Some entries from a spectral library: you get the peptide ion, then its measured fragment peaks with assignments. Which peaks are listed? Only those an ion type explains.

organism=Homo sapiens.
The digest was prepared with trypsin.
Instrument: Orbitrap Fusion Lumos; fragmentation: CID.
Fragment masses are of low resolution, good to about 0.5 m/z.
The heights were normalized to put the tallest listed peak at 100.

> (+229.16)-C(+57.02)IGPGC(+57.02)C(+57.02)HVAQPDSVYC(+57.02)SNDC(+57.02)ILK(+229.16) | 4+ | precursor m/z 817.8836
<peaks>
m=376.33 h=42 y1
m=489.44 h=83 y2
m=490.43 h=4 y2 M+1
m=584.51 h=4 y3-18
m=602.52 h=25 y3
m=619.92 h=7 y8^2
m=635.98 h=5 b9^2
m=671.48 h=24 b10^2
m=701.37 h=9 y9^2
m=735.48 h=100 b11^2
m=762.62 h=15 y4
m=841.43 h=8 b13^2
m=859.52 h=15 y5-18
m=876.11 h=8 b14-18^2
m=877.67 h=9 y5
m=885.13 h=13 b14^2
m=925.51 h=18 b15-18^2
m=934.66 h=90 b15^2
m=991.68 h=5 y6
m=1016.17 h=59 b16^2
m=1078.68 h=8 y7
m=1096.19 h=36 b17^2
m=1139.64 h=7 b18^2
m=1196.63 h=10 b19^2
m=1220.62 h=4 y8-18
m=1238.68 h=4 y8
m=1254.32 h=17 b20^2
m=1334.02 h=11 b21^2
m=1390.79 h=13 b22^2
</peaks>
Confidence in the match: confident